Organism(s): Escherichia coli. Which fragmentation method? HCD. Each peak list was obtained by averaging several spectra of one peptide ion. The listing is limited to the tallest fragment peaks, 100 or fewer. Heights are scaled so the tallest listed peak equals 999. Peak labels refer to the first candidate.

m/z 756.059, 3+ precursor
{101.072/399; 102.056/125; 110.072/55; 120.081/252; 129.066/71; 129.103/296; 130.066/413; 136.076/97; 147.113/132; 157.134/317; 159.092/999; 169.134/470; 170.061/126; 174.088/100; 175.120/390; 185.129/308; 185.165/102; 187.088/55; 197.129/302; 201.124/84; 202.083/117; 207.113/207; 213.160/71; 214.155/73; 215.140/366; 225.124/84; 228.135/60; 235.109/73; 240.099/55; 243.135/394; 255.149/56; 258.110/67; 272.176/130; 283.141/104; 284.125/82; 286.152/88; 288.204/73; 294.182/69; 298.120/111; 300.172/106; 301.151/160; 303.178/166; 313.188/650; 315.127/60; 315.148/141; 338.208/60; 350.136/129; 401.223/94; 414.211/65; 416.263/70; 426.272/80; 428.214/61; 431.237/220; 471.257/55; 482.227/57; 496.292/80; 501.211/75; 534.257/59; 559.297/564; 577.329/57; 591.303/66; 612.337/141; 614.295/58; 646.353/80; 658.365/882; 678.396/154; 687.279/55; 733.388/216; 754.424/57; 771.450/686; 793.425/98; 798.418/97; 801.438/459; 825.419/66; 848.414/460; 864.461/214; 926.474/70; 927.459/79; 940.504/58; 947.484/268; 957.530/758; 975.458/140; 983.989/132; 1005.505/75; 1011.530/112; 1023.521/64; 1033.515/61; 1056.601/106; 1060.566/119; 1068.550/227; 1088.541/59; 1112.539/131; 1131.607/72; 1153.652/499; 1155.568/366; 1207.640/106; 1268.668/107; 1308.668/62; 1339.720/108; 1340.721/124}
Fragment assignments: 101.072: imm Q, 102.056: imm E, 157.134: a2, 159.092: imm W, 169.134: internal PV-CO, 175.120: y1, 185.129: b2, 185.165: internal LV-CO, 197.129: internal PV, 213.160: internal LV, 228.135: internal VQ, 272.176: internal WL-CO, 284.125: internal GEP, 286.152: y2-NH3, 300.172: internal WL, 303.178: y2, 313.188: b3, 414.211: y3-NH3, 426.272: b4, 428.214: internal QIGE, 431.237: y3, 496.292: internal PVWL, 559.297: y4, 577.329: y9++, 612.337: b6, 658.365: y5, 754.424: y6-NH3, 771.450: y6, 798.418: b7, 927.459: b8, 940.504: y7-NH3, 957.530: y7, 1056.601: y8, 1153.652: y9, 1339.720: y11, 1340.721: y11 iso1
Best match: ALQIGEWQ[Deamidated]GEPVWLVQQQR (confident)
Modified residues: deamidation on Q8; Calculated monoisotopic mass: 2265.1542 Da; Cleavages seen: 15 of 18; Source protein: NAD-capped RNA hydrolase NudC (nudC, P32664); Position in protein: 43-61; Stretches of unproven order: A1-L2, G5-E6, G9-E10